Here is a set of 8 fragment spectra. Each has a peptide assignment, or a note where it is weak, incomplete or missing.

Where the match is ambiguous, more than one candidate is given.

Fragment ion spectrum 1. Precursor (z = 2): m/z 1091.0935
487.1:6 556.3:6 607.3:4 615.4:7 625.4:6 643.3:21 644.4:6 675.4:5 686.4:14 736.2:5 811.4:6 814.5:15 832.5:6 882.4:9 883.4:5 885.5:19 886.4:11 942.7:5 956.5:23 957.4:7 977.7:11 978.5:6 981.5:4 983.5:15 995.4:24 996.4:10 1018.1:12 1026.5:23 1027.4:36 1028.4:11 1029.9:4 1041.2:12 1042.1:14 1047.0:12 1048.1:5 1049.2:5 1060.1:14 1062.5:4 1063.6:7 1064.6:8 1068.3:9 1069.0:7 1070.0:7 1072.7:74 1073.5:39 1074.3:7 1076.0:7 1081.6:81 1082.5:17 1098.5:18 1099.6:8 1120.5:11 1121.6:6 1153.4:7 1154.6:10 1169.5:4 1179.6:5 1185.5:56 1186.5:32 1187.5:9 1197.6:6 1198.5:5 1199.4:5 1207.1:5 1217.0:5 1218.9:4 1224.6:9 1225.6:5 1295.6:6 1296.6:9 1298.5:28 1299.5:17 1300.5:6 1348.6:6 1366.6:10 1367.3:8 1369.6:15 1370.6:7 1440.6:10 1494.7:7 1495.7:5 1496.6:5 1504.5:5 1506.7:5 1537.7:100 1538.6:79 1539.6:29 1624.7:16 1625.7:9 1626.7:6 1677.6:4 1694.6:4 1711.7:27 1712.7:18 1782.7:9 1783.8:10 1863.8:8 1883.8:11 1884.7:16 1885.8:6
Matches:
1. KPATASSPAALSAAAAQAQAVAAR picked at isotope +1 - firm
Modified residues: none | Bond coverage: 18 of 23
Peak annotations:
487.1,y5
686.4,y7
814.5,y8
885.5,y9
956.5,y10
1027.4,y11
1098.5,y12
1185.5,y13
1298.5,y14
1369.6,y15
1440.6,y16
1537.7,y17
1624.7,y18
1711.7,y19
1782.7,y20
1883.8,y21
1026.5,y23(2+)
556.3,b6
643.3,b7
811.4,b9
882.4,b10
995.4,b11
1153.4,b13
1224.6,b14
1295.6,b15
1366.6,b16
1494.7,b17
1863.8,b21
625.4,b7-18
1348.6,b16-18
1081.6,p-18(2+)
644.4,b7 M+1
883.4,b10 M+1
886.4,y9 M+1
957.4,y10 M+1
996.4,b11 M+1
1028.4,y11 M+1
1099.6,y12 M+1
1186.5,y13 M+1
1225.6,b14 M+1
1299.5,y14 M+1
1370.6,y15 M+1
1495.7,b17 M+1
1538.6,y17 M+1
1625.7,y18 M+1
1712.7,y19 M+1
1783.8,y20 M+1
1884.7,y21 M+1

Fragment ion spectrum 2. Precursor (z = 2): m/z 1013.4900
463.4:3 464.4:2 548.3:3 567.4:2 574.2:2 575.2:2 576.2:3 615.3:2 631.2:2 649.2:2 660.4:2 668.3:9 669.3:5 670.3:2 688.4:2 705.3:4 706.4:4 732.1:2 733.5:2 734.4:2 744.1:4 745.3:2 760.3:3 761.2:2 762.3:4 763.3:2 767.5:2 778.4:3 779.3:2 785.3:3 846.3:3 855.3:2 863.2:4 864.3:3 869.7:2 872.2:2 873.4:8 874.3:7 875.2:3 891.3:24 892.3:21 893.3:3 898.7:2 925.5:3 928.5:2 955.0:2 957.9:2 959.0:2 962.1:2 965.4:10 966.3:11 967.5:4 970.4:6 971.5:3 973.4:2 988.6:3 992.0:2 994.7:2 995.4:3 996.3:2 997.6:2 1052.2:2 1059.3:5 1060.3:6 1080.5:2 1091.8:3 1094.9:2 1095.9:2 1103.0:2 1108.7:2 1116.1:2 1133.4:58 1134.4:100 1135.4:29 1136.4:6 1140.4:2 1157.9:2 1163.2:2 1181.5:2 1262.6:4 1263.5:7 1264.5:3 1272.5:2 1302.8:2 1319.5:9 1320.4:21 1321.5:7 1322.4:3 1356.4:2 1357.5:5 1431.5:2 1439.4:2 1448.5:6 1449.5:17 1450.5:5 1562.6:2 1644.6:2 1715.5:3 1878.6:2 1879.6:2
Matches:
1. FEADIEGEPAPTVTWAYK picked at isotope +2 - firm
Modified residues: none | Bond coverage: 6 of 17
Peak annotations:
668.3,y5
965.4,y8
1133.4,y10
1262.6,y11
1319.5,y12
1448.5,y13
576.2,b5
705.3,b6
762.3,b7
891.3,b8
1059.3,b10
1431.5,y13-17
744.1,b7-18
873.4,b8-18
970.4,b9-18
548.3,a5
863.2,a8
669.3,y5 M+1
763.3,b7 M+1
971.5,b9-18 M+1

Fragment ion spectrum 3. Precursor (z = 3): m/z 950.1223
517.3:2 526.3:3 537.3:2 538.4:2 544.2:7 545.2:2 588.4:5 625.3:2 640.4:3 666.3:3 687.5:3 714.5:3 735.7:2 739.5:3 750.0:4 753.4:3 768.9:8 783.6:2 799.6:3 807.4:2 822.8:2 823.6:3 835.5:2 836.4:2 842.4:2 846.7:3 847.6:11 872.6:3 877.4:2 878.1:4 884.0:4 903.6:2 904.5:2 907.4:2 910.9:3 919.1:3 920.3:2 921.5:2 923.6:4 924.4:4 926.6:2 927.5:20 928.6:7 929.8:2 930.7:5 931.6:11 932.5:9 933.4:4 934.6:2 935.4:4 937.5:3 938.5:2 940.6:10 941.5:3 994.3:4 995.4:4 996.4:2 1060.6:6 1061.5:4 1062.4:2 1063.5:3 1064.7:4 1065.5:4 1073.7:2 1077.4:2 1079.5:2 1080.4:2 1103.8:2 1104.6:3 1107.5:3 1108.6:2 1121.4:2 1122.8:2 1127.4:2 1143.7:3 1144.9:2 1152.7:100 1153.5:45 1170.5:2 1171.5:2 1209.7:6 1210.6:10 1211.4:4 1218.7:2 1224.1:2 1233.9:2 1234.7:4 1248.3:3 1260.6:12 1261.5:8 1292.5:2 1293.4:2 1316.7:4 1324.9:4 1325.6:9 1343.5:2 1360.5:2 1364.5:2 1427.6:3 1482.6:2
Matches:
1. VVETDPSPYC[+45.9877]IVAPDTVIHFEGDAVK picked at isotope +1 - tentative
2. VVETDPSPYC[+45.9877]LVAPDTVIHFEGDAVK picked at isotope +1 - tentative
Leucine and isoleucine cannot be told apart here.
Peak annotations, assuming the first:
1152.7,y21(2+)
1210.6,y22(2+)
1260.6,y23(2+)

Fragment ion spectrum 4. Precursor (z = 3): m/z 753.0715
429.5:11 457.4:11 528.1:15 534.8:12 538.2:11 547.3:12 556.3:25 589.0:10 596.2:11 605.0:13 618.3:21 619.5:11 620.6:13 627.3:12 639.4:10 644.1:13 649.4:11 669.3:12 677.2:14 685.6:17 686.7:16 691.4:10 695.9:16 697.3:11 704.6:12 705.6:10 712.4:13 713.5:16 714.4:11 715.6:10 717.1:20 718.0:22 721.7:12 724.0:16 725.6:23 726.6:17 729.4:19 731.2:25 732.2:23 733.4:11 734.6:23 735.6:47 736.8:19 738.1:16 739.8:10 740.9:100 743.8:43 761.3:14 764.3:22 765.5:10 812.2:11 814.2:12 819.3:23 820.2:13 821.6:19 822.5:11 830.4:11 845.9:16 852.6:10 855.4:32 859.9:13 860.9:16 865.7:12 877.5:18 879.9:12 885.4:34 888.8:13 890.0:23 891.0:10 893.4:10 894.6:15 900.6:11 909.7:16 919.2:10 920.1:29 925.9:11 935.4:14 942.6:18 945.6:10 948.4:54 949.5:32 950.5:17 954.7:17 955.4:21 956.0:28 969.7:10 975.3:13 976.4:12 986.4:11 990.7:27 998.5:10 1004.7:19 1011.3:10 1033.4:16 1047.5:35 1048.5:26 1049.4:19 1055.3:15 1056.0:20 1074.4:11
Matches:
1. RLAENVASQVLDEVLAEAAEK picked at isotope +2 - firm
Modified residues: none | Bond coverage: 7 of 20
Peak annotations:
547.3,y5
618.3,y6
830.4,y8
1074.4,y10
644.1,y12(2+)
969.7,b9
855.4,b16(2+)
990.7,b19(2+)
1055.3,b20(2+)
713.5,b13(2+) or y7-18
619.5,y6 M+1

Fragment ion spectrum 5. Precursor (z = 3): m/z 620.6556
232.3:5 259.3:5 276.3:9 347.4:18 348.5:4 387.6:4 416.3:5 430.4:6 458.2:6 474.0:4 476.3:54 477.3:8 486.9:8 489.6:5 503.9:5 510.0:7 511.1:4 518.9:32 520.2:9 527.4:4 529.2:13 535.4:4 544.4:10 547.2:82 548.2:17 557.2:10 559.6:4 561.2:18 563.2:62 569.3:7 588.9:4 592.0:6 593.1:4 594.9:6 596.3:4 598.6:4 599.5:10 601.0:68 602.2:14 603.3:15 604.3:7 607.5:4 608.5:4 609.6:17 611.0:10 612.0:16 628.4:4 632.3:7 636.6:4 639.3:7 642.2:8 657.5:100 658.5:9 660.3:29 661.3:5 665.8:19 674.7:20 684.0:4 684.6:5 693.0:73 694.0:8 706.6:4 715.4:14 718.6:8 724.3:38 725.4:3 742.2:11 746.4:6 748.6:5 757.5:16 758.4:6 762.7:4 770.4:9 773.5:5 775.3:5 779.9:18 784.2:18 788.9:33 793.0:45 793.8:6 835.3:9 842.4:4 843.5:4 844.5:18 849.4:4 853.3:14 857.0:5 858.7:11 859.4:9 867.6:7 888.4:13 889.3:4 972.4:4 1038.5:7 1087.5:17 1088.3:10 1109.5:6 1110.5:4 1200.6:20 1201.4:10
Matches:
1. FQPSTANLLDLLAEN[+0.9840]GR - firm
Modified residues: deamidation on N15 | Error: +1.3 ppm | Bond coverage: 11 of 16
Peak annotations:
476.3,y4
547.2,y5
660.3,y6
773.5,y7
888.4,y8
793.0,y15(2+)
857.0,y16(2+)
561.2,b5
632.3,b6
859.4,b8
972.4,b9
486.9,b9(2+)
1087.5,b10
544.4,b10(2+)
1200.6,b11
601.0,b11(2+)
657.5,b12(2+)
693.0,b13(2+)
757.5,b14(2+)
458.2,y4-18
529.2,y5-18
642.2,y6-18
842.4,b8-17
477.3,y4 M+1
548.2,y5 M+1
661.3,y6 M+1
889.3,y8 M+1
1088.3,b10 M+1
1201.4,b11 M+1

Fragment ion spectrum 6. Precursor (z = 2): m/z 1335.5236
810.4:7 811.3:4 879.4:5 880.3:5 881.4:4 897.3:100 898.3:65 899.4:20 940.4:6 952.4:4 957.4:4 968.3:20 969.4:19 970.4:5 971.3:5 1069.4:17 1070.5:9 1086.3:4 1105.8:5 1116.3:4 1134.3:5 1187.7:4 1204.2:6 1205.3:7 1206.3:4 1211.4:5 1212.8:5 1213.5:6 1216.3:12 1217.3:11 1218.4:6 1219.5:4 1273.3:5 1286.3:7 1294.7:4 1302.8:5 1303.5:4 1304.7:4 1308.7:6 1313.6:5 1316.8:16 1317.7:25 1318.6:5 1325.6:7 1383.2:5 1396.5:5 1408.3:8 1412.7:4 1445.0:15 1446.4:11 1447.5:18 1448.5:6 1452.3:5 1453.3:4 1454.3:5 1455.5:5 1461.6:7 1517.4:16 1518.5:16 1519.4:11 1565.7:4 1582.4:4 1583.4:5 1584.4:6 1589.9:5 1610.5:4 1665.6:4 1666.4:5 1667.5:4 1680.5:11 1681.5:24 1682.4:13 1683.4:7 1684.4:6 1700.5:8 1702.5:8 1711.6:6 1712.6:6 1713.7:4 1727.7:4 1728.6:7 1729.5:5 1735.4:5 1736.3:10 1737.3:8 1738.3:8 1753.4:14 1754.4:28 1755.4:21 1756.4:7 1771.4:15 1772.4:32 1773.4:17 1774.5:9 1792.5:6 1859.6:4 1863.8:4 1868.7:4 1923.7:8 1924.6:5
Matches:
1. GMC[+45.9877]GTYSNQYADDFTAPQN[+0.9840]C[+45.9877]VYK picked at isotope +1 - tentative
2. GMC[+45.9877]GTYSNQYADDFTAPQNC[+45.9877]VYK picked at isotope +2 - speculative
3. GMC[+45.9877]GTYSNQYADDFTAPQ[+0.9840]NC[+45.9877]VYK picked at isotope +1 - speculative
Deamidation and a 13C precursor both add about 1 Da.
Peak annotations, assuming the first:
1447.5,y12
1681.5,y14
1923.7,y16
1452.3,b13
1700.5,b15
1771.4,b16
1868.7,b17
1134.3,b10-17
1204.2,b11-18
1205.3,b11-17
1582.4,b14-17
1753.4,b16-18
1754.4,b16-17
1206.3,b11-17 M+1
1448.5,y12 M+1
1453.3,b13 M+1
1583.4,b14-17 M+1
1755.4,b16-17 M+1
1924.6,y16 M+1

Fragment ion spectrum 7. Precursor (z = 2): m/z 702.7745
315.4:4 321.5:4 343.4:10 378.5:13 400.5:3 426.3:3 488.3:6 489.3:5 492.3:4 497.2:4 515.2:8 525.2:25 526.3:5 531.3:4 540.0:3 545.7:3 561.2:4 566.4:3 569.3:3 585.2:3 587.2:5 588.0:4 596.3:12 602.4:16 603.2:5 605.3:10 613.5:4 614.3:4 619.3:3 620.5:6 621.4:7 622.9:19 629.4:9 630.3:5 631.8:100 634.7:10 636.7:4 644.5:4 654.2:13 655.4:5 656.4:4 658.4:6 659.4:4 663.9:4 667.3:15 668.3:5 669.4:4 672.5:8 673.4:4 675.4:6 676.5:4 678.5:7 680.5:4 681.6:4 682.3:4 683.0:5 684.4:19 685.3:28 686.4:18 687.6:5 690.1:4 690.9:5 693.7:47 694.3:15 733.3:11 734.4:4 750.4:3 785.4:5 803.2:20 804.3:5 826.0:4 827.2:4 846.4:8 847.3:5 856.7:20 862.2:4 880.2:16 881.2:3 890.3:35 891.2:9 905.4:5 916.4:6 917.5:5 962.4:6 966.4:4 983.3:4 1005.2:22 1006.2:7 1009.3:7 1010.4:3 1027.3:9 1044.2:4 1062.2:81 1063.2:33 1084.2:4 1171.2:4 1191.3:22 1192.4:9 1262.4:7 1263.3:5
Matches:
1. AAAEGDSC[+45.9877]EFGSSK - firm
Modified residues: methylthio (MMTS) blocking on C8 | Error: +0.8 ppm | Bond coverage: 12 of 13
Peak annotations:
525.2,y5
654.2,y6
803.2,y7
890.3,y8
1005.2,y9
1062.2,y10
1191.3,y11
596.3,y11(2+)
1262.4,y12
631.8,y12(2+)
667.3,y13(2+)
515.2,b6
602.4,b7
880.2,b9
1027.3,b10
1084.2,b11
1171.2,b12
1044.2,y10-18
622.9,y12-18(2+)
497.2,b6-18
862.2,b9-18
1009.3,b10-18
693.7,p-18(2+)
526.3,y5 M+1
603.2,b7 M+1
804.3,y7 M+1
881.2,b9 M+1
891.2,y8 M+1
1006.2,y9 M+1
1010.4,b10-18 M+1
1063.2,y10 M+1
1192.4,y11 M+1
1263.3,y12 M+1

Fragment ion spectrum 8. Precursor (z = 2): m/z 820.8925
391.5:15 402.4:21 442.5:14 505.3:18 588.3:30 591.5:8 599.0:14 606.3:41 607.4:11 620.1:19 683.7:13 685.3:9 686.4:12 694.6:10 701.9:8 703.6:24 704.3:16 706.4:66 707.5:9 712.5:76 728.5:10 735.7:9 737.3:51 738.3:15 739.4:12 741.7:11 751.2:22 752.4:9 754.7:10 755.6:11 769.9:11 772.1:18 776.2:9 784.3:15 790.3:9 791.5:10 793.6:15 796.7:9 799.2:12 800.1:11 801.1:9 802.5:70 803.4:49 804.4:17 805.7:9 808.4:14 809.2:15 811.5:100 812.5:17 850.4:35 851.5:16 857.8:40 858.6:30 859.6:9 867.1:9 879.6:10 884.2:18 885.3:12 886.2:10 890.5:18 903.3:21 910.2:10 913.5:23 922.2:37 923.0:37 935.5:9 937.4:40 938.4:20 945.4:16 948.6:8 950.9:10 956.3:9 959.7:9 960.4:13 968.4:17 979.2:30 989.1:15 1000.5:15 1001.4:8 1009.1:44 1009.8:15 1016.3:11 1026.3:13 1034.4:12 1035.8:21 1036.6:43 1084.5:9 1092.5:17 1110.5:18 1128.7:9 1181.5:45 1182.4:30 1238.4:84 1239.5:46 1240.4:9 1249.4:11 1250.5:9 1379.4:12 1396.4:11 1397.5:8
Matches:
1. TDGQGPFSLMTNFPK picked at isotope +1 - firm
Modified residues: none | Bond coverage: 12 of 14
Peak annotations:
505.3,y4
606.3,y5
737.3,y6
850.4,y7
937.4,y8
1084.5,y9
1181.5,y10
591.5,y10(2+)
1238.4,y11
683.7,y12(2+)
712.5,y13(2+)
769.9,y14(2+)
790.3,b8
903.3,b9
1034.4,b10
1249.4,b12
1016.3,b10-18
811.5,p-18(2+)
607.4,y5 M+1
738.3,y6 M+1
851.5,y7 M+1
938.4,y8 M+1
1182.4,y10 M+1
1239.5,y11 M+1
1250.5,b12 M+1

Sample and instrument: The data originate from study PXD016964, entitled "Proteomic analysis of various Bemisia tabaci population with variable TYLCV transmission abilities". Sample from Bemisia tabaci. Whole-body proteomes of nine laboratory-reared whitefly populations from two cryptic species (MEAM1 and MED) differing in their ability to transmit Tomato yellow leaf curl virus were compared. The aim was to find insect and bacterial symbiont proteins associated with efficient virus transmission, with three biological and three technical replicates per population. Experimental condition: material: whole adult insects; medium: cotton seedlings. Peptides were generated by digestion with trypsin. Instrument: LTQ Orbitrap Velos. Fragments were measured at unit resolution, so match them within 0.5 m/z.